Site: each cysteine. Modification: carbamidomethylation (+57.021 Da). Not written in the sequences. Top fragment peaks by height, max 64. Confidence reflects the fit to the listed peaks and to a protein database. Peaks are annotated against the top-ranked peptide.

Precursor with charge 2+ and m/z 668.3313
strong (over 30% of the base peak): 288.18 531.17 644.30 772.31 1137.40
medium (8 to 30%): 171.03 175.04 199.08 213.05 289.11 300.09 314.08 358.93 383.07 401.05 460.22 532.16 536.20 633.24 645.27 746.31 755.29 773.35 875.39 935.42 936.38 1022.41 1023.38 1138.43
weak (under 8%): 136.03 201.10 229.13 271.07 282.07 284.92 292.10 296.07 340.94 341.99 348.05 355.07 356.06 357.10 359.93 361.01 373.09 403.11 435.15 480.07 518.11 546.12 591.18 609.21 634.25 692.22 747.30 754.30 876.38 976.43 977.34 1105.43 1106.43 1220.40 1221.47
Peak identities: 136.03 -> imm. Y, 171.03 -> a2, 175.04 -> y1, 199.08 -> b2, 271.07 -> y2-17, 288.18 -> y2, 296.07 -> b3-18, 314.08 -> b3, 373.09 -> a4, 383.07 -> b4-18, 401.05 -> b4, 403.11 -> y3, 460.22 -> y4, 531.17 -> y5, 532.16 -> y5 iso1, 536.20 -> a5, 546.12 -> b5-18, 644.30 -> y6, 645.27 -> y6 iso1, 692.22 -> b6, 754.30 -> y7-18, 755.29 -> y7-17, 772.31 -> y7, 773.35 -> y7 iso1, 876.38 -> b8, 935.42 -> y8, 936.38 -> y8 iso1, 1022.41 -> y9, 1023.38 -> y9 iso1, 1137.40 -> y10, 1138.43 -> y10 iso1
Interpretation: TPDSYQIAGDIR (confident, 99%)
Modifications: none; Chemical formula: C57H90N16O21; Theoretical neutral mass: 1334.6466 Da; Error: +1.0 ppm; Matched intensity: 69%; Bond coverage: 10 of 11; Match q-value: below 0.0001; Precursor neutral mass: 1334.648 Da; Order not shown by the fragments: T1-P2

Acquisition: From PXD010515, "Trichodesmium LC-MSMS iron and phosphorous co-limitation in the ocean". Sample species: Trichodesmium erythraeum IMS101. The sample: strain: IMS101. Digestion was done with trypsin. Instrument for these spectra: Orbitrap Fusion. Low-resolution MS/MS; allow 0.5 m/z on fragment masses.